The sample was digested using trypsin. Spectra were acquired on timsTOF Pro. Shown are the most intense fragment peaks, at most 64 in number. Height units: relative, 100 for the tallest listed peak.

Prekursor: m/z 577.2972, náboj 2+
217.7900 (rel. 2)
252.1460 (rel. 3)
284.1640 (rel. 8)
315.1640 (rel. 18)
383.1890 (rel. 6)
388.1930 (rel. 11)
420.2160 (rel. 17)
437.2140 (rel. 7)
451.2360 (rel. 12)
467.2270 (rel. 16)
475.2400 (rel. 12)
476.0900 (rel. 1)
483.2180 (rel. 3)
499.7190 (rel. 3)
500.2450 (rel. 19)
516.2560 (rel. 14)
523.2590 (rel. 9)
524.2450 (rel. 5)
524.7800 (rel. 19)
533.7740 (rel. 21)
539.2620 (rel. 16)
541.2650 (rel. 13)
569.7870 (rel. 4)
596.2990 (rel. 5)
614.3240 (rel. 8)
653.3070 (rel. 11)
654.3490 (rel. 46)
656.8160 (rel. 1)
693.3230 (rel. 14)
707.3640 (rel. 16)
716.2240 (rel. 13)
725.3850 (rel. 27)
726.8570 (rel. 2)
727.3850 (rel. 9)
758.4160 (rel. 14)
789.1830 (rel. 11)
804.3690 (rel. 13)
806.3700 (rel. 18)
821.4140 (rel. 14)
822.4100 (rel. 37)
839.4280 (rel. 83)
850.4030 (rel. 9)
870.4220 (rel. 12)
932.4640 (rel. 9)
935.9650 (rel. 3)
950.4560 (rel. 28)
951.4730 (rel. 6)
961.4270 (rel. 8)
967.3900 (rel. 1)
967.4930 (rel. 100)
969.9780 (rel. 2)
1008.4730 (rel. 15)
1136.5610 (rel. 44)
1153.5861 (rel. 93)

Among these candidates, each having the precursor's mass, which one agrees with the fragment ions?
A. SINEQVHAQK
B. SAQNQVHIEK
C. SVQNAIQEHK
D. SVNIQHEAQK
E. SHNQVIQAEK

Candidate C, SVQNAIQEHK.

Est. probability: 0.99
Explained peaks: 284.1640: y2; 315.1640: b3; 420.2160: y7++; 475.2400: y8-H2O++; 483.2180: b5-NH3; 500.2450: b5; 523.2590: y4-H2O; 524.2450: y4-NH3; 524.7800: y9-H2O++; 533.7740: y9++; 541.2650: y4; 596.2990: b6-NH3; 654.3490: y5; 707.3640: y6-H2O; 725.3850: y6; 821.4140: y7-H2O; 822.4100: y7-NH3; 839.4280: y7; 870.4220: b8; 950.4560: y8-NH3; 967.4930: y8; 1153.5861: precursor